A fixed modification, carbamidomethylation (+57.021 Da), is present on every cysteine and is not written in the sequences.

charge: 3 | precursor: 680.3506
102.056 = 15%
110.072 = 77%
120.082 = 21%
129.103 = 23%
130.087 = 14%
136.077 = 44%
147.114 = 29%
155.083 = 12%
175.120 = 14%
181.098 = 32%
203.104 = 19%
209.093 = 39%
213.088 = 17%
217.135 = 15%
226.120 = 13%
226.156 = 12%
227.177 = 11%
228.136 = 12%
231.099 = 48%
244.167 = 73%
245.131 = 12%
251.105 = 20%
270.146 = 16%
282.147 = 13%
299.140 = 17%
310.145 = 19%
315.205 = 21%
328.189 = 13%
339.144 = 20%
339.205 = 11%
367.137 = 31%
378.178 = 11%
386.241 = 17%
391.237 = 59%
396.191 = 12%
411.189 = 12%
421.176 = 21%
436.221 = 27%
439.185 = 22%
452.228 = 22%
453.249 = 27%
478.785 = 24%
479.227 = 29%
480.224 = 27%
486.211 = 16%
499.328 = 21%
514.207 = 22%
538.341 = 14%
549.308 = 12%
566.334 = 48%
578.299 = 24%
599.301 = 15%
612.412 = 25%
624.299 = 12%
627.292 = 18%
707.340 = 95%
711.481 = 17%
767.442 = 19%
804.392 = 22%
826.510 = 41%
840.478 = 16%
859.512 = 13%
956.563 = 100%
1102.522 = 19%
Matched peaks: {"y9": 956.563, "immonium H": 110.072, "y3": 391.237, "internal PGALNI": 566.334, "b2-H2O": 209.093, "internal GDGH": 367.137, "y1": 147.114, "internal PGALN": 453.249, "y9++": 478.785, "y1-H2O": 129.103, "b4-H2O": 439.185, "immonium F": 120.082, "b3-H2O": 310.145, "a1": 102.056, "y1-NH3": 130.087, "internal PGA": 226.120, "y8": 859.512, "internal IPGA": 339.205}
Peptide call: EPTEFGDGHIPGALNIPFK
P(correct): 60%
Neutral mass: 2038.030 Da

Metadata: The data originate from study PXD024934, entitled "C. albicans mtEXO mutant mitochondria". The sample was taken from Candida albicans. Isolated mitochondria; filter-aided sample preparation with trypsin digestion on 30 kDa spin filters; LC-MS/MS on an LTQ Orbitrap Elite. Recorded for this sample: material: isolated mitochondria; extract: FASP trypsin digest. Cleavage enzyme: trypsin. Tandem mass spectra were obtained on LTQ Orbitrap Elite by means of HCD fragmentation.